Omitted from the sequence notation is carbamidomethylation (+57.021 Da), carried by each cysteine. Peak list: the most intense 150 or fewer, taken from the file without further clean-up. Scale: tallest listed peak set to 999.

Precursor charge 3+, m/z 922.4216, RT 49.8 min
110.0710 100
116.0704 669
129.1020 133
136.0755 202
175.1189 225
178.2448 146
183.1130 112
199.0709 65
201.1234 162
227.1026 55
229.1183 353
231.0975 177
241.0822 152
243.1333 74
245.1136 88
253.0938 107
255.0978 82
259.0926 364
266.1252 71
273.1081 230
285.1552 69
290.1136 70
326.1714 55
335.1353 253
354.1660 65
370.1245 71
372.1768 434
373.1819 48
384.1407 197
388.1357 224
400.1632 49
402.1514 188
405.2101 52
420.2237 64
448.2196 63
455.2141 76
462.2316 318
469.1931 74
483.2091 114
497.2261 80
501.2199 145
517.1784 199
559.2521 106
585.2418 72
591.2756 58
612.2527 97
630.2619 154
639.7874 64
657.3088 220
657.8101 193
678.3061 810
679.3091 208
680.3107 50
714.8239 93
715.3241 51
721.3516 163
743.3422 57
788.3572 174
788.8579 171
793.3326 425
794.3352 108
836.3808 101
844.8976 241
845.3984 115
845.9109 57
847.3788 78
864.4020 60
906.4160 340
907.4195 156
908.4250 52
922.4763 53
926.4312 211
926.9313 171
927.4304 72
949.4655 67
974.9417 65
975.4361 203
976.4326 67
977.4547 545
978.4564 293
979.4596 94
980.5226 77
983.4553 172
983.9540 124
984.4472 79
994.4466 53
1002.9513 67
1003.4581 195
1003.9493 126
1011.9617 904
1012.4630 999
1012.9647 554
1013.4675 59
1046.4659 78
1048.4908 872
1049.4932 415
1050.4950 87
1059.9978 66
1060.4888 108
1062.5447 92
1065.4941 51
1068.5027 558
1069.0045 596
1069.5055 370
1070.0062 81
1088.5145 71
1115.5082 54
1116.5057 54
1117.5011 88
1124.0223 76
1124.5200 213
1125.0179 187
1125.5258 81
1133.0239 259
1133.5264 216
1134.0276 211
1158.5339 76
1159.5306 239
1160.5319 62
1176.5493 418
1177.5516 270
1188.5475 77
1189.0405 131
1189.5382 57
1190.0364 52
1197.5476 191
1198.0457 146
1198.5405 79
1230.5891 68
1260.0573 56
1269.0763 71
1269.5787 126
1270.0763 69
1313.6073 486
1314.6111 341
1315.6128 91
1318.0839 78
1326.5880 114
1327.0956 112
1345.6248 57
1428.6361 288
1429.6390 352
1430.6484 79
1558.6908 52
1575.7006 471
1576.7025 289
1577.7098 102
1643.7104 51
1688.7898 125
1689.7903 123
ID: LDE[Methyl]EELGNYLFDHQAALDSEGTER (good, 90%)
Mods: methylation on E3; Elemental formula: C118H177N31O46; Bonds covered: 22 of 23; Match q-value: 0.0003
Fragment assignments: 110.0710 is Imm-H, 136.0755 is Imm-Y, 175.1189 is y(1), 201.1234 is a(2), 229.1183 is b(2), 231.0975 is int TE, 241.0822 is int DE[Methyl]-H2O, 243.1333 is int EL, 245.1136 is int E[Methyl]E-CO, 253.0938 is int DH, 255.0978 is int E[Methyl]E-H2O, 259.0926 is int DE[Methyl], 266.1252 is int HQ, 273.1081 is int E[Methyl]E, 285.1552 is int LGN, 335.1353 is int GNY, 354.1660 is b(3)-H2O, 370.1245 is int DE[Methyl]E-H2O, 372.1768 is b(3), 373.1819 is b(3) M+1, 384.1407 is int E[Methyl]EE-H2O, 388.1357 is int DE[Methyl]E, 400.1632 is int FDH, 402.1514 is int E[Methyl]EE, 405.2101 is y(3), 448.2196 is int LGNY, 462.2316 is y(4), 483.2091 is b(4)-H2O, 501.2199 is b(4), 517.1784 is int DE[Methyl]EE, 591.2756 is y(5), 612.2527 is b(5)-H2O, 630.2619 is b(5), 657.3088 is y(12)++, 657.8101 is y(12)++ M+1, 678.3061 is y(6), 679.3091 is y(6) M+1, 680.3107 is y(6) M+2, 714.8239 is y(13)++, 715.3241 is y(13)++ M+1, 743.3422 is b(6), 788.3572 is y(14)++, 788.8579 is y(14)++ M+1, 793.3326 is y(7), 794.3352 is y(7) M+1, 836.3808 is y(15)-NH3++, 844.8976 is y(15)++, 845.3984 is y(15)++ M+1, 906.4160 is y(8), 907.4195 is y(8) M+1, 908.4250 is y(8) M+2, 926.4312 is y(16)++, 926.9313 is y(16)++ M+1, 927.4304 is y(16)++ M+2, 974.9417 is y(17)-NH3++, 977.4547 is y(9), 978.4564 is y(9) M+1, 979.4596 is y(9) M+2, 983.4553 is y(17)++, 983.9540 is y(17)++ M+1, 984.4472 is y(17)++ M+2, 1002.9513 is y(18)-H2O++, 1011.9617 is y(18)++, 1012.4630 is y(18)++ M+1, 1012.9647 is y(18)++ M+2, 1013.4675 is y(18)++ M+3, 1048.4908 is y(10), 1049.4932 is y(10) M+1, 1050.4950 is y(10) M+2, 1059.9978 is y(19)-NH3++, 1068.5027 is y(19)++, 1069.0045 is y(19)++ M+1, 1069.5055 is y(19)++ M+2, 1070.0062 is y(19)++ M+3, 1124.0223 is y(20)-H2O++, 1124.5200 is y(20)-NH3++, 1125.0179 is y(20)-NH3++ M+1, 1125.5258 is y(20)-NH3++ M+2, 1133.0239 is y(20)++, 1133.5264 is y(20)++ M+1, 1134.0276 is y(20)++ M+2, 1158.5339 is y(11)-H2O, 1159.5306 is y(11)-NH3, 1160.5319 is y(11)-NH3 M+1, 1176.5493 is y(11), 1177.5516 is y(11) M+1, 1188.5475 is y(21)-H2O++, 1189.0405 is y(21)-NH3++, 1189.5382 is y(21)-NH3++ M+1, 1190.0364 is y(21)-NH3++ M+2, 1197.5476 is y(21)++, 1198.0457 is y(21)++ M+1, 1198.5405 is y(21)++ M+2, 1269.0763 is y(22)++, 1269.5787 is y(22)++ M+1, 1270.0763 is y(22)++ M+2, 1313.6073 is y(12), 1314.6111 is y(12) M+1, 1315.6128 is y(12) M+2, 1318.0839 is y(23)-NH3++, 1326.5880 is y(23)++, 1327.0956 is y(23)++ M+1, 1428.6361 is y(13), 1429.6390 is y(13) M+1, 1430.6484 is y(13) M+2, 1558.6908 is y(14)-NH3, 1575.7006 is y(14), 1576.7025 is y(14) M+1, 1577.7098 is y(14) M+2, 1688.7898 is y(15), 1689.7903 is y(15) M+1

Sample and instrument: Species sampled: Prevotella intermedia ATCC 25611 = DSM 20706. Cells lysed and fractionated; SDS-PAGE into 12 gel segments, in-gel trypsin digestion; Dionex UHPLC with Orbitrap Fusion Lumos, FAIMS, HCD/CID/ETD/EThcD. Recorded for this sample: strain: ATCC 25611. Digestion protease: trypsin. Instrument | Orbitrap Fusion Lumos.